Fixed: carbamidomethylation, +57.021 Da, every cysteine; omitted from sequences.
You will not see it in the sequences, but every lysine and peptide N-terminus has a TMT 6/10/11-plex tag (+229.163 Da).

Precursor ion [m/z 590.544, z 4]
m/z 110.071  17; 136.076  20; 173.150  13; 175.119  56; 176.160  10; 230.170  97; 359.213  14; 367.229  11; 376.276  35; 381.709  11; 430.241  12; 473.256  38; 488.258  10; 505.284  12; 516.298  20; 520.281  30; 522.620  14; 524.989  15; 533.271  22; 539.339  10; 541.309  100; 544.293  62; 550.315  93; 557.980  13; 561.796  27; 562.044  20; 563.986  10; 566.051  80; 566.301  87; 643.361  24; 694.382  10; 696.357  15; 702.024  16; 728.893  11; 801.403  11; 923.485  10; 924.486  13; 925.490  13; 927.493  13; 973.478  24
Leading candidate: ENAVTNDKGS(+79.97)HYSSRR [75%]; alternatively ENAVTNDKGSHY(+79.97)SSRR [15%]; alternatively ENAVT(+79.97)NDKGSHYSSRR [5%]
Same sequence; the site is what is uncertain.
Protein match: RNA-binding protein, putative (PF3D7_1110400, Q8IIQ7) | Residues: 1078-1093 | Measured neutral mass: 2358.147 Da
Peaks accounted for, assuming the first:
* 230.17 = whole tag
* 566.30 = prec-H3PO4(4+) iso1
* 566.05 = prec-H3PO4(4+)
* 544.29 = b3
* 175.12 = y1
* 473.26 = b2
* 973.48 = b7
* 643.36 = b4
* 516.30 = a3
* 136.08 = immonium Y
* 110.07 = immonium H
* 359.21 = b1
* 505.28 = y4
* 728.89 = b10-H3PO4(2+)
* 488.26 = y4-NH3
* 694.38 = b9(2+)

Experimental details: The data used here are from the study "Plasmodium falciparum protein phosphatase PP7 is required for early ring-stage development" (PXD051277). Source organism: Plasmodium falciparum 3D7. Conditions of this sample: strain: 3D7 DiCre PP7-HA:loxP; material: schizonts (saponin-lysed parasite pellet); medium: RPMI 1640 with Albumax II in human erythrocytes; extract: SMOAC phosphopeptide enrichment, basic reversed-phase fractionation; tmt channels: vehicle (DMSO) vs rapamycin-induced PP7 disruption, 5 each; fraction: fraction 4. Protease for the digest: trypsin. Spectra were acquired by HCD fragmentation; the instrument was Orbitrap Eclipse.